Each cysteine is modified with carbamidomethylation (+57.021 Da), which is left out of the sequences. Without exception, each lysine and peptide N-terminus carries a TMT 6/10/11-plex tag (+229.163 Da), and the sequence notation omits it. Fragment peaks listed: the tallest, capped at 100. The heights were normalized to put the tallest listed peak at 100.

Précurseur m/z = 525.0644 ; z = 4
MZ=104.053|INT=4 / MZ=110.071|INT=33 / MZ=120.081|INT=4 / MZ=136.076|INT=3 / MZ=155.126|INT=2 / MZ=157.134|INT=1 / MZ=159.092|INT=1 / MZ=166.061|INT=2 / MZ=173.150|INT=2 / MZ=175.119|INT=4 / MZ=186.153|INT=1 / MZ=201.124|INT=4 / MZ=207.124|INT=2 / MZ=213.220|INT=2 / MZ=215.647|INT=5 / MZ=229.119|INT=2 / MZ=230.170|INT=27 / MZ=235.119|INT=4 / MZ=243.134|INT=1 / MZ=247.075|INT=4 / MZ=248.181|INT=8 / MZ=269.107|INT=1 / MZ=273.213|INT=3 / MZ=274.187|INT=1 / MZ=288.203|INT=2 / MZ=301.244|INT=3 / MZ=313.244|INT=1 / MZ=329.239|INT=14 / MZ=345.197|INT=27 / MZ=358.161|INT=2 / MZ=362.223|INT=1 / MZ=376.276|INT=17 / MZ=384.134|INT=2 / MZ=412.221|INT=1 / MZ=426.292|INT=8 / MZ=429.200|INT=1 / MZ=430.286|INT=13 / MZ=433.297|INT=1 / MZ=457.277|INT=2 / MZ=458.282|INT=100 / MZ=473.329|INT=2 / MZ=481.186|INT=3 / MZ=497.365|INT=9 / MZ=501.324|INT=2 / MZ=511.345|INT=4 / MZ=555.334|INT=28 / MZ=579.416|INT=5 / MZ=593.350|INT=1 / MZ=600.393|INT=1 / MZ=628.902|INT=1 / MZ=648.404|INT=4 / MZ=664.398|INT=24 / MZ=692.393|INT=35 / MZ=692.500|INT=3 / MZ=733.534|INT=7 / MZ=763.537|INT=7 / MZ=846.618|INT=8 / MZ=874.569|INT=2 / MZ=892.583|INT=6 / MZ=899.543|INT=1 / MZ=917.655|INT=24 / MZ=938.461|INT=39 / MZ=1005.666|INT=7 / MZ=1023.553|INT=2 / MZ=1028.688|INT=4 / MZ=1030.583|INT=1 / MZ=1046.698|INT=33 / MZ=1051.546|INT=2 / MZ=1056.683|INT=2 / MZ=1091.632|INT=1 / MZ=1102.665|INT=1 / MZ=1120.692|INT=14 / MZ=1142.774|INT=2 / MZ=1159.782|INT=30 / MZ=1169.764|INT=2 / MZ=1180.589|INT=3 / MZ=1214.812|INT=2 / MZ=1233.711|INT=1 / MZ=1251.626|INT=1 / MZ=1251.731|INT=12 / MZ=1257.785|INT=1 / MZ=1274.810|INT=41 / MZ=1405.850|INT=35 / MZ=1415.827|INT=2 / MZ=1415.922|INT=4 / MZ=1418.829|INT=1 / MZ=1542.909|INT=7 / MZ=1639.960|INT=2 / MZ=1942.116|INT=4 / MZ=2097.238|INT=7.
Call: DIPHMDIEALKK [99%]
Modified residues: only the fixed ones
Calculated monoisotopic mass: 2096.2272 Da
Precursor error: +0.6 ppm
Share of listed intensity explained: 77%
Cleavages seen: 11 of 11
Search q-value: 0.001
Termini: one end was not made by the enzyme
Order not fixed by the main ion series: none
Ions assigned: immonium M = 104.053 | immonium H = 110.071 | int. DI-28 = 201.124 | int. PH-28 = 207.124 | int. DI = 229.119 | whole tag = 230.170 | int. PH = 235.119 | int. IE = 243.134 | int. MD = 247.075 | int. HM = 269.107 | b1 = 345.197 | int. DIE = 358.161 | y1 = 376.276 | int. HMD = 384.134 | b5^2 = 412.221 | int. DIEA = 429.200 | a2 = 430.286 | b2 = 458.282 | int. PHMD = 481.186 | b3 = 555.334 | y7-18^2 = 628.902 | a4 = 664.398 | b4 = 692.393 | y2 = 733.534 | y3 = 846.618 | y4 = 917.655 | b6 = 938.461 | a7 = 1023.553 | y5-18 = 1028.688 | y5 = 1046.698 | b7 = 1051.546 | y6 = 1159.782 | b8 = 1180.589 | b9 = 1251.626 | y7-17 = 1257.785 | y7 = 1274.810 | y8 = 1405.850 | y9 = 1542.909 | y10 = 1639.960 | precursor = 2097.238

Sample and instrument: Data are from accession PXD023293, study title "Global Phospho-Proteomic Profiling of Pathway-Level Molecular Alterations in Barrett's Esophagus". Sample organism: Homo sapiens. The sample: material: esophageal biopsy; multiplexed: Barrett's esophagus, paired adjacent normal and non-Barrett's control biopsies. Protein digestion was performed with trypsin. Acquired on Q Exactive HF-X. Peaks come from MaxQuant's processed lists, in which most multiply charged fragments are given as 1+.